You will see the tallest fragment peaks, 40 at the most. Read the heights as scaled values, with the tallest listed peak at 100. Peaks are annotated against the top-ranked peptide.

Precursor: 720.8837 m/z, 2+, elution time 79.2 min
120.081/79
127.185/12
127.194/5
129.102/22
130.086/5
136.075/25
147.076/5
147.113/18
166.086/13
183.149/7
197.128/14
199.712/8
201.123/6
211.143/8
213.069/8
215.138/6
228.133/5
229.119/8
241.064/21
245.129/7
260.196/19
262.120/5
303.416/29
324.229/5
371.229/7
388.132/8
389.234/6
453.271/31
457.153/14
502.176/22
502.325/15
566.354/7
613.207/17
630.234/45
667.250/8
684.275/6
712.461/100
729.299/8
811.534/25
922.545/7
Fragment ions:
147.113 → y1
260.196 → y2
389.234 → y3
502.325 → y4
712.461 → y6
811.534 → y7
241.064 → b2
388.132 → b3
502.176 → b4
630.234 → b5
729.299 → b6
129.102 → y1-H2O
130.086 → y1-NH3
371.229 → y3-H2O
613.207 → b5-NH3
213.069 → a2
183.149 → int. PI-CO
197.128 → int. VP
211.143 → int. PI
228.133 → int. QV
245.129 → int. PF
262.120 → int. FN
324.229 → int. PIL
453.271 → int. PILE
566.354 → int. PILEI
120.081 → F immonium
Rank 1: C(pyrocam)PFNQVPILEIK [75%]
Precursor neutral mass: 1439.753 Da

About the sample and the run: The digest was prepared with trypsin. Fragmentation was carried out by HCD.